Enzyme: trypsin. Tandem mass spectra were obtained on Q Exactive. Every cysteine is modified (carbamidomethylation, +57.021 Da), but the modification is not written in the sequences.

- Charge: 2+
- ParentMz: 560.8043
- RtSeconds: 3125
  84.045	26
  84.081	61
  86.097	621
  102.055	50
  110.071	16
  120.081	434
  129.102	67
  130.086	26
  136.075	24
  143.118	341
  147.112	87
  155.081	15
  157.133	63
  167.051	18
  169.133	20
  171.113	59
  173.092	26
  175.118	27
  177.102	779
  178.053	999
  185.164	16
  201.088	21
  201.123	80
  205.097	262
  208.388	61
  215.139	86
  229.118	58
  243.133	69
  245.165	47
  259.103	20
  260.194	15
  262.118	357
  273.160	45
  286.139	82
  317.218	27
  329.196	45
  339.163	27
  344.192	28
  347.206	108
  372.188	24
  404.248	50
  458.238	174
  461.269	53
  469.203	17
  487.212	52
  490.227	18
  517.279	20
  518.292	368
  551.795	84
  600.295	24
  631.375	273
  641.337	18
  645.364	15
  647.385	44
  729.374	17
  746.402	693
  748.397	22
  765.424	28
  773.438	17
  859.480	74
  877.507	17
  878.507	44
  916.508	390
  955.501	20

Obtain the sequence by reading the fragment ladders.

In neutral form, the 2+ precursor at m/z 560.8043 has a mass of 1119.594 Da.

y ladder as read from the C-terminus, with water plus a proton (19.018) as the base:
y1 147.112: +128.094 = K
y2 260.194: +113.082 = L/I
y3 317.218: +57.024 = G
y4 404.248: +87.030 = S
y5 461.269: +57.021 = G
y6 518.292: +57.023 = G
y7 631.375: +113.083 = L/I
y8 746.402: +115.027 = D
y9 859.480: +113.078 = L/I
y10 916.508: +57.028 = G
Delta mass, final y ion to intact peptide (MH+): 204.09 = a gap that could be F + G

The b-ion series, read from the N-terminus, with a start of 1.007 (one proton):
b2 205.097: +204.090 = a gap that could be F + G
b3 262.118: +57.021 = G
b5 490.227: +228.109 = a gap that could be D + L/I, or E + V, or M + P

The steps fix [204.090]GLDLGGSGLK, where a mass stands for residues that they leave open. Mass does not tell L from I, so L stands for either.

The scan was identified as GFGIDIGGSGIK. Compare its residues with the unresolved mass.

204.090: GF, 204.090 by calculation
The peptide's calculated mass is 1119.592 Da.

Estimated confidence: 99%
Interpreted peaks:
m/z 147.112: y1
m/z 260.194: y2
m/z 317.218: y3
m/z 404.248: y4
m/z 461.269: y5
m/z 518.292: y6
m/z 631.375: y7
m/z 746.402: y8
m/z 859.480: y9
m/z 916.508: y10
m/z 205.097: b2
m/z 262.118: b3
m/z 490.227: b5
m/z 129.102: y1-H2O
m/z 130.086: y1-NH3
m/z 729.374: y8-NH3
m/z 177.102: a2
m/z 551.795: precursor-H2O++
m/z 143.118: GI-CO internal
m/z 171.113: GI internal
m/z 201.123: ID-CO internal
m/z 229.118: ID internal
m/z 259.103: GGSG internal
m/z 286.139: GID internal
m/z 84.081: K-NH3 immonium
m/z 86.097: L/I immonium
m/z 120.081: F immonium